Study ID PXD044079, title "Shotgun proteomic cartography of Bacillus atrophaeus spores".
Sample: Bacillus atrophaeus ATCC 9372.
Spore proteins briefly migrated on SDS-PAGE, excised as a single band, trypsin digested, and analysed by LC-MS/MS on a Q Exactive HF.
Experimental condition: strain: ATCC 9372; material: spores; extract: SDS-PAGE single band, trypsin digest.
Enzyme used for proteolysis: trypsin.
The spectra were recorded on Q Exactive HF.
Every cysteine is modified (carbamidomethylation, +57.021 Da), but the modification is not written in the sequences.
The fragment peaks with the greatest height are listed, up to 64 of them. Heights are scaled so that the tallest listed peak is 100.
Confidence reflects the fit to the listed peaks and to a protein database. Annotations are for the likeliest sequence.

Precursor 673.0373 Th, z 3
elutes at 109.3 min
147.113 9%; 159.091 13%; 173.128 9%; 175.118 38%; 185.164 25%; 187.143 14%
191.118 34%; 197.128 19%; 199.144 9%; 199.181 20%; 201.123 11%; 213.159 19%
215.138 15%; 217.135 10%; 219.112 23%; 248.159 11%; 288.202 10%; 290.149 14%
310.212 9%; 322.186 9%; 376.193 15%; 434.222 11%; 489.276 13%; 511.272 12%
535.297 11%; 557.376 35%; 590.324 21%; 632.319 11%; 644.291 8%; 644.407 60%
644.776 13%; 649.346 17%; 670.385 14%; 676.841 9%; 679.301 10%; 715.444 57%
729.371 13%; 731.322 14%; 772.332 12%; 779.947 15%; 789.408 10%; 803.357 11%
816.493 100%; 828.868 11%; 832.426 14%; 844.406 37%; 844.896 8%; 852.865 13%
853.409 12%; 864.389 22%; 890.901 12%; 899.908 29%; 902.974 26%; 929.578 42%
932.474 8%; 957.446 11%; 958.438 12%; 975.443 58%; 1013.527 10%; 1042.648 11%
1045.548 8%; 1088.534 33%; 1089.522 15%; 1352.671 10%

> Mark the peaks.
175.118: y1 | 288.202: y2 | 557.376: y5 | 644.407: y6 | 715.444: y7 | 816.493: y8 | 929.578: y9 | 731.322: b7 | 844.406: b8 | 975.443: b9 | 1088.534: b10 | 185.164: int. VL-CO | 187.143: int. IT-CO | 197.128: int. IT-H2O | 213.159: int. VL | 215.138: int. IT

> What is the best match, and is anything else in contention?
{"ATKGEEDLMIITASGVLIR": "99%"}

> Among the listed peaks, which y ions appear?
y1, y2, y5, y6, y7, y8 and y9.